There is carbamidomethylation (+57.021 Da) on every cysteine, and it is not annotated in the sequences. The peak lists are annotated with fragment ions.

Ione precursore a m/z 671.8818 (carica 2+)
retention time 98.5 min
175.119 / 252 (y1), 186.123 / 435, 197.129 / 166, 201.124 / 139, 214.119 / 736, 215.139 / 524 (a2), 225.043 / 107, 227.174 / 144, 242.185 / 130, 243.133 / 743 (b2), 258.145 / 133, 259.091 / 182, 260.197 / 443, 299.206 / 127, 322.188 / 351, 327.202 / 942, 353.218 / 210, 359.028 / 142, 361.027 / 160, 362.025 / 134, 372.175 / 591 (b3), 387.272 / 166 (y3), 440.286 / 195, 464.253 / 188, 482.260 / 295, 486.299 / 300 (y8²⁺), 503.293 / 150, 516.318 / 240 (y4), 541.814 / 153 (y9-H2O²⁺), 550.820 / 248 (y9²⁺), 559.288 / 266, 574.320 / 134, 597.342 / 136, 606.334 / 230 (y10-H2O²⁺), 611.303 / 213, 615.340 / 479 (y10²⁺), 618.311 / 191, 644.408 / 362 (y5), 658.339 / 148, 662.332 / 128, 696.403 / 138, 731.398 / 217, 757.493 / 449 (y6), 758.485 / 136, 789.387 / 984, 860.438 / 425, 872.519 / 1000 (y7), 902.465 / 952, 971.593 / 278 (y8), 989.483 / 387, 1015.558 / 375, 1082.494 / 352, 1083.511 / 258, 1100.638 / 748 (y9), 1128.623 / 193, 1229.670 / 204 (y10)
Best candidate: IEEVDLKEVLR
Est. probability: 99%
Modifications: none
Chemical formula: C59H103N15O20
Calculated monoisotopic mass: 1341.7504 Da
Precursor mass error: -1.0 ppm
Intensity explained: 38%
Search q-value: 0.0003
Source protein: Reverse gyrase 1 (rgy1, O67037)
Location: 559-569
Taxon: Aquifex aeolicus
Stretches of unproven order: V9-L10
Likely also present: NVLIIGGGDGGTLR/2 at m/z 671.38, with 214.119 = b2; 327.202 = b3; 440.286 = b4; 503.293 = y5; 789.387 = y9; 902.465 = y10; 1015.558 = y11

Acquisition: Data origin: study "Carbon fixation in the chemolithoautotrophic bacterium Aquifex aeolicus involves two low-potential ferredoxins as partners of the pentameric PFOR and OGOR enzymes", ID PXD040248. Sample: Aquifex aeolicus. Sample conditions: strain: VF5; material: cells; medium: SME mineral medium with H2/CO2 and thiosulfate; time: late exponential phase; extract: soluble fraction. Proteolytic enzyme: trypsin. Data were collected with HCD fragmentation on Q Exactive.